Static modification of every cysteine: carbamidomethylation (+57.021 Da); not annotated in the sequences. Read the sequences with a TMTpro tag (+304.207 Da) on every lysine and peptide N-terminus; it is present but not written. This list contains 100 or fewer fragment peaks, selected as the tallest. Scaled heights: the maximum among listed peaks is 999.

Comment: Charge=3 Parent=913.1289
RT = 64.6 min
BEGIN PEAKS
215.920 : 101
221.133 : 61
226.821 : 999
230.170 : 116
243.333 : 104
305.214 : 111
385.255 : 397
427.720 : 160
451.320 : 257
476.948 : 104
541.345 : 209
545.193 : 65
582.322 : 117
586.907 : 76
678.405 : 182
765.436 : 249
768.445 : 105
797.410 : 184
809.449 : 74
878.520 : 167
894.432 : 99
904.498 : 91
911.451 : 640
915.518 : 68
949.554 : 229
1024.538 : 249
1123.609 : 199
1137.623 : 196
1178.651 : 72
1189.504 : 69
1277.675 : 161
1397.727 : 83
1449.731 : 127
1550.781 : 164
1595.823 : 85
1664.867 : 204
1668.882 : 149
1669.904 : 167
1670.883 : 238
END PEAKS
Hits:
#1 YNTNGGIVTGDGM[+15.9949]GMALSHGVPLR (0.95)
Modifications: oxidation on M13
Formula: C110[13C]7H190N32[15N]2O37S2
Explained intensity: 52%
Backbone bonds with an ion: 12 of 23
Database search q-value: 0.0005
Precursor neutral mass: 2736.365 Da
Stretches of unproven order: Y1-N2, T3-N4, T9-M13, G14-M15, G20-V21, P22-R24
Fragment ions: 385.255 is y3, 541.345 is y5, 678.405 is y6, 765.436 is y7, 878.520 is y8, 949.554 is y9, 1137.623 is y11, 582.322 is b2, 797.410 is b4, 911.451 is b6, 1024.538 is b7, 1123.609 is b8, 1277.675 is y13-CH4SO, 1449.731 is y15-CH4SO, 1550.781 is y16-CH4SO, 894.432 is b6-NH3, 305.214 is cleaved tag

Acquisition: The peptides result from digestion with trypsin. These spectra were measured on Orbitrap Fusion Lumos.